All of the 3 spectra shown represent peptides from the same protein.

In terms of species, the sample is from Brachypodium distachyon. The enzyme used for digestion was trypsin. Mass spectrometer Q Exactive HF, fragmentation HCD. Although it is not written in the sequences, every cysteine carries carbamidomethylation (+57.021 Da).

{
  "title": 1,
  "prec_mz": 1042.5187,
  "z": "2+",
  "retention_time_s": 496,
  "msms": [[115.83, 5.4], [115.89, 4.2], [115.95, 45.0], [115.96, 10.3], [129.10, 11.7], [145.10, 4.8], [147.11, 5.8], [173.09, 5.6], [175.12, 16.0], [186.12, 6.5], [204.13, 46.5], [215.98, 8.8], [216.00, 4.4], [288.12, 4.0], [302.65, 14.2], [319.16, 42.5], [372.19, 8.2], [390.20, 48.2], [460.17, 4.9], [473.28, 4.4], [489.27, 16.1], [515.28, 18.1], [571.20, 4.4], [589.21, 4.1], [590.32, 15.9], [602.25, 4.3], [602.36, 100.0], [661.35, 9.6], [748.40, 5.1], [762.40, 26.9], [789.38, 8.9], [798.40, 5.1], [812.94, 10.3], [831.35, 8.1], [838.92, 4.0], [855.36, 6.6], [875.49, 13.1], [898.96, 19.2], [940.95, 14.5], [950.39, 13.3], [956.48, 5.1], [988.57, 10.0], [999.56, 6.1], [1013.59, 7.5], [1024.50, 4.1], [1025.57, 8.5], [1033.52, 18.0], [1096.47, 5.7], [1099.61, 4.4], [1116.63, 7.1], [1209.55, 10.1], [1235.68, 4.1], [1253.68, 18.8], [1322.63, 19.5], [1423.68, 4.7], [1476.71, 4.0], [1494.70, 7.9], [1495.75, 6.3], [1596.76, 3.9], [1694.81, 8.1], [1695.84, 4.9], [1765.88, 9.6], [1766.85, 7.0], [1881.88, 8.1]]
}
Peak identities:
mz,ion
147.11,y1 +K
204.13,y2 +G
319.16,y3 +D
390.20,y4 +A
489.27,y5 +V
590.32,y6 +T
661.35,y7 +A
762.40,y8 +T
875.49,y9 +I
988.57,y10 +L
1116.63,y11 +Q
1253.68,y12 +H
812.94,y16 2+
898.96,y18 2+ +GD
956.48,y19 2+ +D
173.09,b2 +TA
288.12,b3 +D
460.17,b5 +GD
589.21,b6 +E
831.35,b9 +GGK
1096.47,b11 +HQ
1209.55,b12 +L
1322.63,b13 +I
1423.68,b14 +T
1494.70,b15 +A
1765.88,b18 +TVA
940.95,b19 2+ +D
129.10,y1-H2O
186.12,y2-H2O
372.19,y4-H2O
1099.61,y11-NH3
1235.68,y12-H2O
571.20,b6-H2O
950.39,b10-H2O
1476.71,b15-H2O
789.38,b16-H2O 2+
838.92,b17-H2O 2+
145.10,a2
1033.52,p-H2O 2+
Rank 1: TADGDEGGKHQLITATVADGK [99%]

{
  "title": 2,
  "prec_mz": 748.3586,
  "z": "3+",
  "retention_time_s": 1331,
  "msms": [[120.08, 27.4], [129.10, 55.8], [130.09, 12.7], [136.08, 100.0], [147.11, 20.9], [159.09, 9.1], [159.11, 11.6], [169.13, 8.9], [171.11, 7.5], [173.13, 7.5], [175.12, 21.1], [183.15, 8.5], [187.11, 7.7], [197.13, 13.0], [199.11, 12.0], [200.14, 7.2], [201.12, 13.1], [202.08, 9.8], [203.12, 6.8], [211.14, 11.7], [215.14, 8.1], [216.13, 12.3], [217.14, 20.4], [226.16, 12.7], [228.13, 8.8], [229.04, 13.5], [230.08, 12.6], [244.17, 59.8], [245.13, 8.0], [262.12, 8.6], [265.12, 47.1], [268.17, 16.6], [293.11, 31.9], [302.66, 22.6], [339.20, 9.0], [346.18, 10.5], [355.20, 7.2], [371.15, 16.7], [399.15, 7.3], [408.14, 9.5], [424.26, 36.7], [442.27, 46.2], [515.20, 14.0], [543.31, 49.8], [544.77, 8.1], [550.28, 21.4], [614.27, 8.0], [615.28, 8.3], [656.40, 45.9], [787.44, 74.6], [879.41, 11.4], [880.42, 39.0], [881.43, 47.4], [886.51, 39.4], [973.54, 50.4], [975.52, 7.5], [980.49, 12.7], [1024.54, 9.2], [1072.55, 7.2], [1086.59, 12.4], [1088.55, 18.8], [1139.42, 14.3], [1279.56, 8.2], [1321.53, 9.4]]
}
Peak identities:
mz,ion
147.11,y1 +K
244.17,y2 +P
442.27,y4 +PT
543.31,y5 +T
656.40,y6 +I
787.44,y7 +M
886.51,y8 +V
973.54,y9 +S
293.11,b2 +YE
408.14,b3 +D
129.10,y1-H2O
130.09,y1-NH3
226.16,y2-H2O
424.26,y4-H2O
1139.42,b10-H2O
265.12,a2
159.11,int(SV-CO)
171.11,int(TP-CO)
173.13,int(LS-CO)
187.11,int(SV)
197.13,int(IT-H2O)
199.11,int(TP)
200.14,int(NL-CO)
201.12,int(LS)
202.08,int(SN)
215.14,int(IT)
217.14,int(MI-CO)
228.13,int(NL)
230.08,int(DN)
245.13,int(MI)
262.12,int(NF)
346.18,int(MIT)
120.08,immonium F
136.08,immonium Y
Rank 1: YEDNFDATSNLSVMITPTPK [99%]

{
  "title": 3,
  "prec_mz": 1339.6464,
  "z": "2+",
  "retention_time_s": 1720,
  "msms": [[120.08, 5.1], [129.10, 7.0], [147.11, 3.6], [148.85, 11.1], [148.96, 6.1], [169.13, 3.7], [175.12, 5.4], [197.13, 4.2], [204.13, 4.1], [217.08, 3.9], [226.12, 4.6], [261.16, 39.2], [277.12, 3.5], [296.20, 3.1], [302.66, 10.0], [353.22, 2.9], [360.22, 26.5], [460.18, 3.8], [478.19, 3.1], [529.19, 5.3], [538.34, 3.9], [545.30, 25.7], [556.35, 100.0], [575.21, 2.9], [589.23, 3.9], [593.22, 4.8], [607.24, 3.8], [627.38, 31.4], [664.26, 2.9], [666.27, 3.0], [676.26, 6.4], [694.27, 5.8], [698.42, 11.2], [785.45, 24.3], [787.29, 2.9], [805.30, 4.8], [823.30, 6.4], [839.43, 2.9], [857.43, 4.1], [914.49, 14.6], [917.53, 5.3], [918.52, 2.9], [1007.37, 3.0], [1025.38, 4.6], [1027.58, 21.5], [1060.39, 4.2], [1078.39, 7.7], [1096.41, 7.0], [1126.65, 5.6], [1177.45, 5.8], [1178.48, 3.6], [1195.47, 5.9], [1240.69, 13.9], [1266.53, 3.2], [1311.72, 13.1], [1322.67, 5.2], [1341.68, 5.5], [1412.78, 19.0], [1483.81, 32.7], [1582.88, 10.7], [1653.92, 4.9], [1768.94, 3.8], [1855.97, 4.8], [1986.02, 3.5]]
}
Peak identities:
mz,ion
147.11,y1 +K
204.13,y2 +G
261.16,y3 +G
360.22,y4 +V
556.35,y6 +PV
627.38,y7 +A
698.42,y8 +A
785.45,y9 +S
914.49,y10 +E
1027.58,y11 +L
1126.65,y12 +V
1240.69,y13 +N
1311.72,y14 +A
1412.78,y15 +T
1483.81,y16 +A
1582.88,y17 +V
1653.92,y18 +A
1768.94,y19 +D
1855.97,y20 +S
217.08,b2 +TD
694.27,b7
823.30,b8 +E
1025.38,b10 +SD
1096.41,b11 +A
1195.47,b12 +V
129.10,y1-H2O
529.19,b6-H2O
676.26,b7-H2O
805.30,b8-H2O
1007.37,b10-H2O
1078.39,b11-H2O
1177.45,b12-H2O
666.27,a7
169.13,int(PV-CO)
197.13,int(PV)
277.12,int(FE)
296.20,int(PVV)
353.22,int(PVVG)
120.08,immonium F
Rank 1: TDSEGGFESDAVATANVLESAAPVVGGK [99%]

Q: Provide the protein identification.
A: 23 kDa subunit of oxygen evolving system of photosystem II (LOC100827919, I1H3Y8).

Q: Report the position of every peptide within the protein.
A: YEDNFDATSNLSVMITPTPK (116-135), TDSEGGFESDAVATANVLESAAPVVGGK (164-191), TADGDEGGKHQLITATVADGK (202-222).

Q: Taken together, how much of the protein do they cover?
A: The peptides include 69 of the 253 residues of the protein (27%).